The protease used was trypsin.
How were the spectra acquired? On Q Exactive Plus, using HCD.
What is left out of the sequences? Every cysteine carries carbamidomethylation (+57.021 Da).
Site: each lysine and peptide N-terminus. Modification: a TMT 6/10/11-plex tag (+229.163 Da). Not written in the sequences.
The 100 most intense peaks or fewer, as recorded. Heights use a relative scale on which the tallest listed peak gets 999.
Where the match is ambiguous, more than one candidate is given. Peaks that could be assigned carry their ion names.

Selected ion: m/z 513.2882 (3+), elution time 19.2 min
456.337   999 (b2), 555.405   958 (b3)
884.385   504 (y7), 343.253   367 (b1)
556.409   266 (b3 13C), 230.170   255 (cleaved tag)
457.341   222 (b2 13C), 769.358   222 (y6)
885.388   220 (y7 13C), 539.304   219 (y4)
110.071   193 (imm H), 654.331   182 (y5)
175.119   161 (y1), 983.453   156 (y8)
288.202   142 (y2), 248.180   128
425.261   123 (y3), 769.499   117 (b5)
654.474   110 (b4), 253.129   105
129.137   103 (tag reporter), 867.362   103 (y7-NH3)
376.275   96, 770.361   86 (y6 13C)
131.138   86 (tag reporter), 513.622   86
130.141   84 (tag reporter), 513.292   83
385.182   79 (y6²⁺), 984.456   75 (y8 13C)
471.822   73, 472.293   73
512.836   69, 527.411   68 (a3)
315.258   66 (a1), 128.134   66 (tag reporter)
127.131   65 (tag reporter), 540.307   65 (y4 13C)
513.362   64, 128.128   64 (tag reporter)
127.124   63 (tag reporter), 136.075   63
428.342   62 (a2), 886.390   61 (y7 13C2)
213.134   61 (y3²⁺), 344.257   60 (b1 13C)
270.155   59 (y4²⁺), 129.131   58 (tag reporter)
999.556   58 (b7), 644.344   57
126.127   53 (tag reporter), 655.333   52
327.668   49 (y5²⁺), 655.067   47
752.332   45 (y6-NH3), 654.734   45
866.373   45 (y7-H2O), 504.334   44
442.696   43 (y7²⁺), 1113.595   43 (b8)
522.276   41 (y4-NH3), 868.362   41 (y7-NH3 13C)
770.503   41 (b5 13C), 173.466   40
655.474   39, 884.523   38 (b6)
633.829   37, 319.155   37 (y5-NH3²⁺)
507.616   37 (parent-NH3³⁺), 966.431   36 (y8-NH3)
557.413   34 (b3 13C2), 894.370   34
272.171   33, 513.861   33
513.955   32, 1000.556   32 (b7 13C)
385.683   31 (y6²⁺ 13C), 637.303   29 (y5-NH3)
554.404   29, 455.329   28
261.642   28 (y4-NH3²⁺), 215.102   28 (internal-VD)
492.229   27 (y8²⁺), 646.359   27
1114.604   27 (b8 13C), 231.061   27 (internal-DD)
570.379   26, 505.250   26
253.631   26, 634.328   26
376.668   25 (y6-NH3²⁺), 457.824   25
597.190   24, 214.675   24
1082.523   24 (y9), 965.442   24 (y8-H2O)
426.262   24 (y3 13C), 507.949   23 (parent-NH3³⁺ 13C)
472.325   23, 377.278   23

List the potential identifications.
LIVVDDDNHLR
Posterior probability: 99%
Lower-ranked matches: none found